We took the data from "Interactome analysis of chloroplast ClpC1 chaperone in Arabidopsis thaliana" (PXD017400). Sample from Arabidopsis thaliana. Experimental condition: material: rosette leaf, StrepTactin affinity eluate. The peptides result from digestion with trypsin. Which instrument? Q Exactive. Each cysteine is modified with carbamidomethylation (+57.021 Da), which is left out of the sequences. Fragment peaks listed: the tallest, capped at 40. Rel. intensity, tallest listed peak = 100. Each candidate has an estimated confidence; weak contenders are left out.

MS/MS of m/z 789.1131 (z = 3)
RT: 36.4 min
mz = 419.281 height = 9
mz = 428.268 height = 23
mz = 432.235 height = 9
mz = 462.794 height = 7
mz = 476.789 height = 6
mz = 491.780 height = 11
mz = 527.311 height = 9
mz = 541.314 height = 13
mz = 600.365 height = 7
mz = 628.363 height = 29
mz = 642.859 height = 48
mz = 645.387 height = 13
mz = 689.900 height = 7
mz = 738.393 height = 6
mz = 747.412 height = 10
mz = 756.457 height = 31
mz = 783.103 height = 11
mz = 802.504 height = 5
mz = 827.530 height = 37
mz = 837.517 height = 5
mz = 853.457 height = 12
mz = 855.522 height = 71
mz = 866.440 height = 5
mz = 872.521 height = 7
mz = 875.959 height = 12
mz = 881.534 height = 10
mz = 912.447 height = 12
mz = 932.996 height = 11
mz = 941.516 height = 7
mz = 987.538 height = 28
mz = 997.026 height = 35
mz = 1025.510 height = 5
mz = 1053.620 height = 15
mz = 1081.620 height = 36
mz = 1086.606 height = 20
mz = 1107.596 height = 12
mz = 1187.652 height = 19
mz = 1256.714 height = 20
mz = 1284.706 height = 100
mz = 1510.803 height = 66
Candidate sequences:
1) RFQPVKVPEPTVDET[Formyl]IQILK (0.85)
2) anything else (0.15)
Precursor mass error: +5.1 ppm; Protein's organism: Arabidopsis thaliana; Observed mass: 2364.317 Da
Annotated peaks:
428.268	b7++
432.235	b3
476.789	b8++
541.314	b9++
600.365	a5
628.363	b5
642.859	y11++
689.900	b12++
747.412	b13++
756.457	b6
783.103	parent-H2O+++
827.530	a7
837.517	b7-H2O
855.522	b7
872.521	y7
932.996	b16++
987.538	y8
997.026	b17++
1053.620	a9
1081.620	b9
1086.606	y9
1187.652	y10
1284.706	y11
1510.803	y13